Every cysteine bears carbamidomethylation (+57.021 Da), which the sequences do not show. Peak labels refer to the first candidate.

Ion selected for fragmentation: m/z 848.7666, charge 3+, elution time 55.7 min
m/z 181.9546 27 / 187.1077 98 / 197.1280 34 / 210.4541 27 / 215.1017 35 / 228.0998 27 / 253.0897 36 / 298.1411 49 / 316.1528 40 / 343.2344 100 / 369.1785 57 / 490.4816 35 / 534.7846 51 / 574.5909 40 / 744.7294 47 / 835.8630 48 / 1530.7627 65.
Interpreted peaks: y3+ (343.2344), y10++ (534.7846), y14+ (1530.7627), b2+ (215.1017), b3+ (316.1528), b3-H2O+ (298.1411), b4-H2O+ (369.1785), a2+ (187.1077), VP internal (197.1280), HD internal (253.0897)
Likeliest peptide: DVTALENATVSFEVSVSHDTVPVK 60%
Neutral mass: 2543.278 Da

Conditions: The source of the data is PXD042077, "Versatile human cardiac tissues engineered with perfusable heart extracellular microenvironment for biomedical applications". Sample source (organism): Sus scrofa domesticus. Sample details: material: decellularized heart extracellular matrix hydrogel. Protease used: trypsin. For these measurements the instrument was Q Exactive HF and fragmentation was done by HCD.